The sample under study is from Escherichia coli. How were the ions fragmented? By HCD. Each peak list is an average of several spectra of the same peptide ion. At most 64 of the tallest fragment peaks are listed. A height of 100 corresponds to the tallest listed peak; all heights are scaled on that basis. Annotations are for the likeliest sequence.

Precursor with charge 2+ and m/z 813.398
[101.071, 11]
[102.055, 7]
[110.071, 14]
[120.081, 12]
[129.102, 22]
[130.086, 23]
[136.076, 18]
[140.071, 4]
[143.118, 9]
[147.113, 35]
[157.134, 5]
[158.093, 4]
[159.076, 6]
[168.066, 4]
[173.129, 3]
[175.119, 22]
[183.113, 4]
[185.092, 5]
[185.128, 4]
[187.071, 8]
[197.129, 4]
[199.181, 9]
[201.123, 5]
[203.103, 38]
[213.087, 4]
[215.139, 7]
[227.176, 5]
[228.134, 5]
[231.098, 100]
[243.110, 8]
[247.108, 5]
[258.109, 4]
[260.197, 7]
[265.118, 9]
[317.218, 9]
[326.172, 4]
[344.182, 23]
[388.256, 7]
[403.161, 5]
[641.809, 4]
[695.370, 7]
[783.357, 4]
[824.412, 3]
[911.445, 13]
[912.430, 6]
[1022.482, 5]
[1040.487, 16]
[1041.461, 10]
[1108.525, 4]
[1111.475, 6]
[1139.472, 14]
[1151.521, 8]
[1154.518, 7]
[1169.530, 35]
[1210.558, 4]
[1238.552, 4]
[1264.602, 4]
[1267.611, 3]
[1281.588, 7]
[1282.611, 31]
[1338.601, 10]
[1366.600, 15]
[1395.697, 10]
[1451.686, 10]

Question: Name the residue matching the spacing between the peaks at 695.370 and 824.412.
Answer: Spacing 129.042 -> glutamate (E), residue mass 129.043.

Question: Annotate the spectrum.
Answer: 102.055 imm(E) | 129.102 y1-H2O | 130.086 y1-NH3 | 147.113 y1 | 159.076 internal EG-CO | 187.071 internal EG | 199.181 internal II-CO | 203.103 a2 | 213.087 b2-H2O | 227.176 internal II | 228.134 internal VAG | 231.098 b2 | 260.197 y2 | 317.218 y3 | 326.172 b3-H2O | 344.182 b3 | 388.256 y4 | 641.809 y12++ | 695.370 y7 | 824.412 y8 | 911.445 y9 | 1022.482 y10-H2O | 1040.487 y10 | 1111.475 a10 | 1139.472 b10 | 1151.521 y11-H2O | 1169.530 y11 | 1264.602 y12-H2O | 1282.611 y12 | 1338.601 a13 | 1366.600 b13 | 1395.697 y13

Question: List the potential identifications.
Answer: TEIIEESEGEVAGIK + a sodium ion in place of a proton (+21.982 Da) (site open), 99%

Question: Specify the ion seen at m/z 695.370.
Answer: The ion at m/z 695.370 is y7, corresponding to the last 7 residues (GEVAGIK), charge 1+.

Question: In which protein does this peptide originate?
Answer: Peptide chain release factor RF2 (prfB, P07012), residues 163 to 177.

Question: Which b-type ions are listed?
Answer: b2, b3, b10 and b13.

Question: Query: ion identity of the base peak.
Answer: The ion at m/z 231.098 is b2, corresponding to the first 2 residues (TE), charge 1+.